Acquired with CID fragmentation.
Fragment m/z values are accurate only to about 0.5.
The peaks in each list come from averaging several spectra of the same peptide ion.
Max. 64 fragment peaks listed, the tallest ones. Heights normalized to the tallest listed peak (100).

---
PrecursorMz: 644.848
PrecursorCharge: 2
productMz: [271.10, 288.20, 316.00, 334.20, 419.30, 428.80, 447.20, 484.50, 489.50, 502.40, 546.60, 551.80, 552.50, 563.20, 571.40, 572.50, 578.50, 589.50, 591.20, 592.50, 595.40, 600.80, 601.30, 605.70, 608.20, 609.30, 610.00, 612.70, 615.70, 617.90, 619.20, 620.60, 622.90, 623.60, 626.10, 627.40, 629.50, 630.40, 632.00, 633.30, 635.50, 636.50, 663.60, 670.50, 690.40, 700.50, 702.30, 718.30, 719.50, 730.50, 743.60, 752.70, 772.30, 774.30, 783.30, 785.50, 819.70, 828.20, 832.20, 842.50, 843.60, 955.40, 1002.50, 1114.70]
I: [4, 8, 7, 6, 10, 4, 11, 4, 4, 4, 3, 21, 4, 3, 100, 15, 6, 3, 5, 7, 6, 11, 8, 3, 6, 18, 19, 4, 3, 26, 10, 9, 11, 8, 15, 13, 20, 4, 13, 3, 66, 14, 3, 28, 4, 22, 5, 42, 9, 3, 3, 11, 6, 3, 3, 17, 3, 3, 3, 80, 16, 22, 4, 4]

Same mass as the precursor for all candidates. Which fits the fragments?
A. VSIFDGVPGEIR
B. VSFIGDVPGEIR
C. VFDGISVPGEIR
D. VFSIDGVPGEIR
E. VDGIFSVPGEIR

Answer: B
Matched b and y ion counts: 10 for A, 13 for B, 8 for C, 11 for D and 7 for E.

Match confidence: 99%
Annotated peaks: 288.20 is y2, 571.40 is y5, 670.50 is y6, 785.50 is y7, 842.50 is y8, 955.40 is y9, 551.80 is y10++, 595.40 is y11++, 334.20 is b3, 447.20 is b4, 619.20 is b6, 718.30 is b7, 1114.70 is b11, 271.10 is y2-NH3, 601.30 is b6-H2O, 700.50 is b7-H2O, 419.30 is a4, 690.40 is a7, 635.50 is parent-H2O++, 572.50 is y5 iso1, 843.60 is y8 iso1